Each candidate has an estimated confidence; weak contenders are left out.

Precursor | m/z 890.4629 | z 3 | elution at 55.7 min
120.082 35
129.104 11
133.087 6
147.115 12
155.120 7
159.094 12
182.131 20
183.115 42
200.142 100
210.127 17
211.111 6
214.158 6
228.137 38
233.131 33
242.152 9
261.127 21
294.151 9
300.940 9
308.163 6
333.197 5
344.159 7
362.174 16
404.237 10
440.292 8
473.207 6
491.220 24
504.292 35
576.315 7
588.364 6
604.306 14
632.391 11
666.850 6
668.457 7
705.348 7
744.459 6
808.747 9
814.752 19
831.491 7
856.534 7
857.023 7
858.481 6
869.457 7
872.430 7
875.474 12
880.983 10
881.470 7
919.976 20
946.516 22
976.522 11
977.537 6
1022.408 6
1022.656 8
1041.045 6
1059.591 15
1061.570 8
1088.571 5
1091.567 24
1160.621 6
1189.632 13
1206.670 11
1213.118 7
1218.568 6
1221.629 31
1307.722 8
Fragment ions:
  147.115 y1
  294.151 y2
  504.292 y4
  632.391 y5
  875.474 y7
  946.516 y8
  1059.591 y9
  1206.670 y10
  1307.722 y11
  869.457 y15²⁺
  919.976 y16²⁺
  976.522 y17²⁺
  1041.045 y18²⁺
  1091.567 y19²⁺
  1221.629 y21²⁺
  814.752 y21³⁺
  228.137 b2
  129.104 y1-H2O
  440.292 y4-CH4SO
  1189.632 y10-NH3
  1213.118 y21-NH3²⁺
  210.127 b2-H2O
  211.111 b2-NH3
  308.163 b3-NH3
  200.142 a2
  233.131 internal PY-CO
  261.127 internal PY
  362.174 internal PYT
  491.220 internal PYTE
  604.306 internal PYTEI
  120.082 Imm-F
Likeliest peptide: QVPYTEITSDDLTFLANEKPIM[Oxidation]K
Estimated confidence: 0.99
Modified residues: oxidation on M22 | Formula: C119H189N27O40S | Mass error: +13.6 ppm | Matched intensity: 68% | Backbone bonds with an ion: 15 of 22 | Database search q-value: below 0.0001 | Measured neutral mass: 2668.367 Da | Stretches of unproven order: Q1-V2, P3-Y4, S9-L12, N17-E18, P20-I21

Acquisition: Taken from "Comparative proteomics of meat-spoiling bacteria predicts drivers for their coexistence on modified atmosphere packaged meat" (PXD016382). Experimental condition: material: bacterial cells; medium: meat simulation medium; time: exponential growth phase. The enzyme used for digestion was trypsin. Fragmentation was carried out by HCD, with Q Exactive HF-X as the instrument.